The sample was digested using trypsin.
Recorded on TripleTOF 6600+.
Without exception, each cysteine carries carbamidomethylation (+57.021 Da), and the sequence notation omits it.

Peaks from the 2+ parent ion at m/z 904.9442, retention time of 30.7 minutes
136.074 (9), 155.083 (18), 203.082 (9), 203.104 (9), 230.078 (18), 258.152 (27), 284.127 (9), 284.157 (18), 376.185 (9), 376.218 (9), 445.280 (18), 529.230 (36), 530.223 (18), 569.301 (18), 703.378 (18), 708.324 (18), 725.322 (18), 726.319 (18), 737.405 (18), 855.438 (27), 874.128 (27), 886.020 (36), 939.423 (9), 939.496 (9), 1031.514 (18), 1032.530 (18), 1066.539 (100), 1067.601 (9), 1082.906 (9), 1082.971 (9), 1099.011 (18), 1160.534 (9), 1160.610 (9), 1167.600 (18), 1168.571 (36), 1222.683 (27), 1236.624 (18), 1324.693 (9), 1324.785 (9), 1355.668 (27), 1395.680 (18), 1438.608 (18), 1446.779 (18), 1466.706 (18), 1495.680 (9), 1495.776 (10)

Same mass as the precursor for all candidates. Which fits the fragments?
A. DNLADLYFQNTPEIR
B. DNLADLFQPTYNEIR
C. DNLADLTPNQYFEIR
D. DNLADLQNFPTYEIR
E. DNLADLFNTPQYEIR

C

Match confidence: 99%
Interpreted peaks:
136.074 → imm. Y
230.078 → b2
529.230 → b5
726.319 → b7-NH3
855.438 → y6
1066.539 → y8
1167.600 → y9
1395.680 → y11
1466.706 → y12